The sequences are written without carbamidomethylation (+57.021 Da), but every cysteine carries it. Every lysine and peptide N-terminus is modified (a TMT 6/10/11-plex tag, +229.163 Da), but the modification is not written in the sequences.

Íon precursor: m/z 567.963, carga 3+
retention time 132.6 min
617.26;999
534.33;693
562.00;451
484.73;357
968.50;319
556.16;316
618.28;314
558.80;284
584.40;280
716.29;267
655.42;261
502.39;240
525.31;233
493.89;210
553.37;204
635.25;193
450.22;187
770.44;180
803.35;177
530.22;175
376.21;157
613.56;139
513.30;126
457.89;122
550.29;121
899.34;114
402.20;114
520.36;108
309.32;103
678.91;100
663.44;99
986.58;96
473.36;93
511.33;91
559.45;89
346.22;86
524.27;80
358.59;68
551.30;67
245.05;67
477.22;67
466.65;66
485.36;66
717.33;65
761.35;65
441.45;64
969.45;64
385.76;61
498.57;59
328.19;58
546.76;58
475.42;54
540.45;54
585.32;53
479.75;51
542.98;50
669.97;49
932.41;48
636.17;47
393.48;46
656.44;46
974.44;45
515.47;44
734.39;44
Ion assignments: {"y(3)": 346.22, "y(4)": 477.22, "y(6)": 635.25, "y(7)": 734.39, "y(8)": 803.35, "y(8)^2": 402.20, "y(9)": 932.41, "y(9)^2": 466.65, "y(10)^2": 524.27, "b(3)": 513.30, "b(4)": 584.40, "b(5)": 655.42, "b(6)": 770.44, "b(7)": 899.34, "b(7)^2": 450.22, "b(8)": 968.50, "b(8)^2": 484.73, "b(9)^2": 534.33, "b(11)^2": 613.56, "b(12)^2": 678.91, "y(6)-H2O": 617.26, "y(7)-H2O": 716.29, "y(9)-H2O^2": 457.89, "b(9)-H2O^2": 525.31, "b(12)-H2O^2": 669.97, "a(3)": 485.36, "p-H2O^3": 562.00, "b(4) 13C": 585.32, "y(6)-H2O 13C": 618.28, "y(6) 13C": 636.17, "b(5) 13C": 656.44, "b(8) 13C": 969.45}
Leading candidate: GILAADES[-18.0106]VGTMGNR
Reliability: 80%
Close rivals: GILAADESVGT[-18.0106]MGNR, 5%
Species: Rattus norvegicus

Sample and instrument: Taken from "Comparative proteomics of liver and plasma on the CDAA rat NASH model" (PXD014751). The sample comes from Rattus norvegicus. Conditions of this sample: strain: Han Wistar (RjHan:WI); time: 12 weeks on diet; diet: CDAA and CSAA animals mixed in one TMT plex. Digestion enzyme: trypsin. Recorded with CID fragmentation (instrument: Orbitrap Fusion Lumos). Fragments were measured at unit resolution, so match them within 0.5 m/z.